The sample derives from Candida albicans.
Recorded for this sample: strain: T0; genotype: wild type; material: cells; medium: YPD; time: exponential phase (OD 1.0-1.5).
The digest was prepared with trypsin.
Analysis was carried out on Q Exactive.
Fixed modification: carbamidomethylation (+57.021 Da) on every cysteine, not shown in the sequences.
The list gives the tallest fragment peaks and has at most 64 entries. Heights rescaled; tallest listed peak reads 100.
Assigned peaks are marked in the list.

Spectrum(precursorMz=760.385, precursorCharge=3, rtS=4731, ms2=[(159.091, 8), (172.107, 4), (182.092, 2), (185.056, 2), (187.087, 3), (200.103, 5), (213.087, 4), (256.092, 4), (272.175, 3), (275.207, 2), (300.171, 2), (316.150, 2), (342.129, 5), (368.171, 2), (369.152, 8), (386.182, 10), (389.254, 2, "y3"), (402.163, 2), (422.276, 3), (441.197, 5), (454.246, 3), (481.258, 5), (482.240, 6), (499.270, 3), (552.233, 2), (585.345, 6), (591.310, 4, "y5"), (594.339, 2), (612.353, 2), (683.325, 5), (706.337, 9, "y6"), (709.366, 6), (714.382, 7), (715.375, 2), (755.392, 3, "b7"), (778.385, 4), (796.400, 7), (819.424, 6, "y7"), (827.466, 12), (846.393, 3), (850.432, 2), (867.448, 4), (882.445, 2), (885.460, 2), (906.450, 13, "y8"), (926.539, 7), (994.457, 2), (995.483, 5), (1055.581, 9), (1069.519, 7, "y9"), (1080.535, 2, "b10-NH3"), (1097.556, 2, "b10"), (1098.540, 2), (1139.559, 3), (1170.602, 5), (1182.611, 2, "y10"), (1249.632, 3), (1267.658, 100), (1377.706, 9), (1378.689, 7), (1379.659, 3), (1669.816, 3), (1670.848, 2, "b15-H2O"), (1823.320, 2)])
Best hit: LGVENIEINDLYSIDSDTLR, 0.90
Modified residues: none | Molecular formula: C98H159N25O37 | Explained intensity: 14% | Bonds covered: 8 of 19 | From protein: Ubiquitin carboxyl-terminal hydrolase (YUH2, A0A1D8PNY8) | Protein positions: 23-42 | Species: Candida albicans
Probably co-isolated: QAWLIDSAQPDEVLEYFKK/3 at m/z 760.72, with b2 = 200.103; y2 = 275.207; b3 = 386.182; y3 = 422.276; b4 = 499.270; y4 = 585.345; b5 = 612.353; y5 = 714.382; y6 = 827.466; y7 = 926.539; y8 = 1055.581; y9 = 1170.602; y10 = 1267.658